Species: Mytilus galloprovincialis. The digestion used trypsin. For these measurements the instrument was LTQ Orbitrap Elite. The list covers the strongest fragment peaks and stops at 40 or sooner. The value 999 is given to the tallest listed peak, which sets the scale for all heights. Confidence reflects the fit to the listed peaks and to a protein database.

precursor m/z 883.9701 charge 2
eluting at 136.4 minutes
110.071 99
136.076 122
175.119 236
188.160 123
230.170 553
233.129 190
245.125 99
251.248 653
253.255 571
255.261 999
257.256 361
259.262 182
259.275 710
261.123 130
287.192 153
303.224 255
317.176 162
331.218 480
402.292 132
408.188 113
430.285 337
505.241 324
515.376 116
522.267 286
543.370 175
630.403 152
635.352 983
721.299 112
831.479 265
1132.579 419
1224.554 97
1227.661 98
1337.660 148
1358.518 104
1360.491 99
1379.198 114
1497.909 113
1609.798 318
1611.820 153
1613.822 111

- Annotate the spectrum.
  136.076 -> immonium Y, 175.119 -> y1, 230.170 -> cleaved tag, 233.129 -> internal-PY-CO, 245.125 -> y2-NH3, 261.123 -> internal-PY, 303.224 -> a1, 331.218 -> b1, 402.292 -> a2, 408.188 -> y3-NH3, 430.285 -> b2, 505.241 -> y4-NH3, 515.376 -> a3, 522.267 -> y4, 543.370 -> b3, 630.403 -> b4, 635.352 -> y5, 831.479 -> b6, 1132.579 -> b8, 1224.554 -> y10, 1227.661 -> b9-H2O, 1337.660 -> y11

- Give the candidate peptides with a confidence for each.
  [+229.1629]-TVISSNWDLPYSR (confident)

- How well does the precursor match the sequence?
  theoretical_mz=883.9674; error=+3.1 ppm.

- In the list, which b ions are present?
  b1, b2, b3, b4, b6 and b8.

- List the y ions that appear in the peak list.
  y1, y4, y5, y10 and y11.

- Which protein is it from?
  Glycine cleavage system P protein (MGAL_10B068987, A0A8B6EPE6), residues 567 to 579.